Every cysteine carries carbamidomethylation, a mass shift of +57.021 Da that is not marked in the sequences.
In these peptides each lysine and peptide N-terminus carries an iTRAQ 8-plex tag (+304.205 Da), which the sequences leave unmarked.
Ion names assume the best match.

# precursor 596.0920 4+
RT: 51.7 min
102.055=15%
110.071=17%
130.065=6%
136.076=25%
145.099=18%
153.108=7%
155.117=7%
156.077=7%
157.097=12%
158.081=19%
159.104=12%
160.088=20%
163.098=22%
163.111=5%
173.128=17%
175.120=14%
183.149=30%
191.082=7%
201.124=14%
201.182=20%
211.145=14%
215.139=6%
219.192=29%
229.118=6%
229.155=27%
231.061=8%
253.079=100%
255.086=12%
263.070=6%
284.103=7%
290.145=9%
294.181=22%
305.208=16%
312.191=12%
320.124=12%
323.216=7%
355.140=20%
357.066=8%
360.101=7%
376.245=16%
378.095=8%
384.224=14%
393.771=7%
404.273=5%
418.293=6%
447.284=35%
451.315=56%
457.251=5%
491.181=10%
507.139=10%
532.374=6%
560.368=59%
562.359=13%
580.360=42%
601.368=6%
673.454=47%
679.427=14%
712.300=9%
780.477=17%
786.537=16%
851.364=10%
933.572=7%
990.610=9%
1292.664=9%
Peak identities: 102.055 is imm. E, 294.181 is internal PIT-H2O, 312.191 is internal PIT, 360.101 is internal DDE, 376.245 is b1, 378.095 is internal M(+15.99)DD, 447.284 is b2, 451.315 is y1, 491.181 is internal LM(+15.99)DD, 507.139 is internal M(+15.99)DDE, 532.374 is a3, 560.368 is b3, 580.360 is y2, 673.454 is b4, 679.427 is y3, 780.477 is y4, 786.537 is b5, 933.572 is b6, 990.610 is y6, 1292.664 is b9
Top hit: AALILM(+15.99)DDEVPITVEK (confidence 99%)
Theoretical neutral mass: 2380.3385 Da | Explained intensity: 39% | Bond coverage: 12 of 15 | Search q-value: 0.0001 | Species: Penaeus vannamei | Precursor neutral mass: 2380.339 Da | Specificity: one end was not made by the enzyme | Stretches of unproven order: D7-E9, P11-I12

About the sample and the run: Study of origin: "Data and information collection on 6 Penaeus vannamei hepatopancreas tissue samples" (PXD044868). Source species: Penaeus vannamei. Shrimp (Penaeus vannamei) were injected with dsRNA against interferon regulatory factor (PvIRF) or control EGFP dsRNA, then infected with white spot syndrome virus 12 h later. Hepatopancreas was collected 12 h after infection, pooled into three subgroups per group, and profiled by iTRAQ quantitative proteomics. Recorded for this sample: material: hepatopancreas; treatment: white spot syndrome virus infection; time: 12 h post infection. For digestion, trypsin was used. MS used: Q Exactive HF.